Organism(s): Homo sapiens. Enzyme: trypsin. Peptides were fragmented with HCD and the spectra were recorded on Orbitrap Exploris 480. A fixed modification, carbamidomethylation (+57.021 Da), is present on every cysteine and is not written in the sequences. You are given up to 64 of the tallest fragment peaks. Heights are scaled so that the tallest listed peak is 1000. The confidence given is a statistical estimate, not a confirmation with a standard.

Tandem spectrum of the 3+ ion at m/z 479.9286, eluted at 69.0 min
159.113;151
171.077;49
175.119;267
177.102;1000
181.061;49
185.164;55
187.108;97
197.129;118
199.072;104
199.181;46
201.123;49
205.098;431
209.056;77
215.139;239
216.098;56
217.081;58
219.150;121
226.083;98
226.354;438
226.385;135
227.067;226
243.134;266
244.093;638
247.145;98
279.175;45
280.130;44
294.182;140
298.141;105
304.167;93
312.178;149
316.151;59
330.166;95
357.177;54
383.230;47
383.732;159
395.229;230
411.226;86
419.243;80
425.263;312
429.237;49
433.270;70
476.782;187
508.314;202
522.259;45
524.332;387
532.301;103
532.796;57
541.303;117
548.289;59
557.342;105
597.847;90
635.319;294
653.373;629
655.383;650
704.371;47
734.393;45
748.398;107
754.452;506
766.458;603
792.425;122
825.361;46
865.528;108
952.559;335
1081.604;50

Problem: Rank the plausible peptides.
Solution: DQLESVLEVLHR (high, 99%)

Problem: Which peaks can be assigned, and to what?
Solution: 159.113 is int SV-CO; 175.119 is y1; 187.108 is int SV; 199.072 is int ES-H2O; 215.139 is int LE-CO; 216.098 is a2; 217.081 is int ES; 226.083 is b2-H2O; 227.067 is b2-NH3; 243.134 is int LE; 244.093 is b2; 298.141 is int ESV-H2O; 312.178 is y2; 316.151 is int ESV; 330.166 is int LES; 357.177 is b3; 383.732 is y6^2+; 425.263 is y3; 429.237 is int LESV; 433.270 is y7^2+; 476.782 is y8^2+; 524.332 is y4; 532.301 is y9-H2O^2+; 532.796 is y9-NH3^2+; 541.303 is y9^2+; 597.847 is y10^2+; 653.373 is y5; 766.458 is y6; 865.528 is y7; 952.559 is y8; 1081.604 is y9
Probable second peptide in the scan: GFVFITFK, 2+, precursor 479.77. Ions: 205.098 is b2; 294.182 is y2; 304.167 is b3; 395.229 is y3; 508.314 is y4; 655.383 is y5; 754.452 is y6